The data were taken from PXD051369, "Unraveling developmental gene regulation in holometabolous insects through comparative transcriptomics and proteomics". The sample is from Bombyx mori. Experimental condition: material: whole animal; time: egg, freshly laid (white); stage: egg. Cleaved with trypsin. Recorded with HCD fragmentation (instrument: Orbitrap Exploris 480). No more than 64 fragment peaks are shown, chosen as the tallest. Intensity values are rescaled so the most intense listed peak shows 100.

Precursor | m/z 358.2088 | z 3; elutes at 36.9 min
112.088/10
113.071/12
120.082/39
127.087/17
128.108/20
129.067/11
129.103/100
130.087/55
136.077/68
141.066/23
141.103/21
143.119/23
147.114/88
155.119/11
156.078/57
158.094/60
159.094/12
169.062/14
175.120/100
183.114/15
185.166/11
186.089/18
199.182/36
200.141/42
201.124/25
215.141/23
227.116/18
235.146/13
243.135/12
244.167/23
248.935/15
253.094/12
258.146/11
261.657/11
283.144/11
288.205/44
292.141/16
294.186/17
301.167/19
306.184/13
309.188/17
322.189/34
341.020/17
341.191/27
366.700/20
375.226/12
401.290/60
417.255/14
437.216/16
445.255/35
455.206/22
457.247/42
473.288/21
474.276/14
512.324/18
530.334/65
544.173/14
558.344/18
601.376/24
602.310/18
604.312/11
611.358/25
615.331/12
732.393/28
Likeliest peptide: NILDNKVEK
Confidence in the match: probable, 90%
PTMs: none | Formula: C46H81N13O16 | Mass error: +11.3 ppm | Matched intensity: 22% | Bonds covered: 4 of 8 | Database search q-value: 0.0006 | Observed mass: 1071.605 Da | Order not fixed by the main ion series: N1-L3, N5-K6, V7-E8
Annotated peaks:
ion	m/z
y1-H2O	129.10
y1-NH3	130.09
y1	147.11
a2	200.14
y2-H2O	258.15
y5 2+	309.19
y6 2+	366.70
y3	375.23
y6	732.39